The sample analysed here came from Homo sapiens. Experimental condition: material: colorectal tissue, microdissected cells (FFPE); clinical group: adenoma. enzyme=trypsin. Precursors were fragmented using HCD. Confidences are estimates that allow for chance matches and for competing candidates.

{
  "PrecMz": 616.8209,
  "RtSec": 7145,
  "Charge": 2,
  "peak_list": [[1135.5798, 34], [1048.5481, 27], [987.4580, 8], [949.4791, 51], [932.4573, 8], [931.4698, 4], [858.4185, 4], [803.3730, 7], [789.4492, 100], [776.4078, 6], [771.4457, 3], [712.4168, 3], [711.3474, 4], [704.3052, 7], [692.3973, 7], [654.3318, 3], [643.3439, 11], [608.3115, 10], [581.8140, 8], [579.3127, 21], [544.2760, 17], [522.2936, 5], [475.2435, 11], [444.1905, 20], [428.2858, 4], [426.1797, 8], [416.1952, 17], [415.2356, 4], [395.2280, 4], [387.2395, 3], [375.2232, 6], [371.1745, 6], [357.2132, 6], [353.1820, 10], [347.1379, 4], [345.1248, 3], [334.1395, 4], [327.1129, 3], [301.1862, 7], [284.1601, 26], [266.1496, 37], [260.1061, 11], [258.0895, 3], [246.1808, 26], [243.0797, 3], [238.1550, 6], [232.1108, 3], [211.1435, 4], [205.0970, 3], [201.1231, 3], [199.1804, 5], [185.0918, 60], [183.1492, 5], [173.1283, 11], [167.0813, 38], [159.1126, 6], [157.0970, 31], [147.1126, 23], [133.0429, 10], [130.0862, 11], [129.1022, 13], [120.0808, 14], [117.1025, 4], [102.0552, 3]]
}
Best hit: PSVC[+57.0215]PLGFEVK
Chance of being right: 0.99
Modified residues: carbamidomethylation on C4
Molecular formula: C56H89N13O16S
Source protein: Mucin-2 (MUC2, Q02817)
Residues: 5006-5016
Species: Homo sapiens
Measured neutral mass: 1231.627 Da
Marked peaks:
- y7, 789.45
- b2, 185.09
- y8, 949.48
- b2-18, 167.08
- b3-18, 266.15
- y10, 1135.58
- a2, 157.10
- y9, 1048.55
- b3, 284.16
- y2, 246.18
- y1, 147.11
- y5, 579.31
- b4, 444.19
- int. PLGFE, 544.28
- a4, 416.20
- immonium F, 120.08
- y1-18, 129.10
- int. PLGFEV, 643.34
- y1-17, 130.09
- y8^2, 475.24
- int. VC[+57.0215], 260.11
- prec-17^2, 608.31
- immonium C(cam), 133.04
- b4-18, 426.18
- b9, 987.46
- y8-17, 932.46
- y6, 692.40
- y3, 375.22
- int. C[+57.0215]PL, 371.17
- y3-18, 357.21
- y4, 522.29
- int. PL-28, 183.15
- int. GFE, 334.14
- b7, 711.35
- int. SVC[+57.0215], 347.14
- int. PLGF, 415.24
- y7^2, 395.23
- b8, 858.42
- y8-18, 931.47
- int. PL, 211.14
- int. GF, 205.10
- b6, 654.33
- y7-18, 771.45
- immonium E, 102.06
- int. C[+57.0215]P, 258.09
- int. VC[+57.0215]-28, 232.11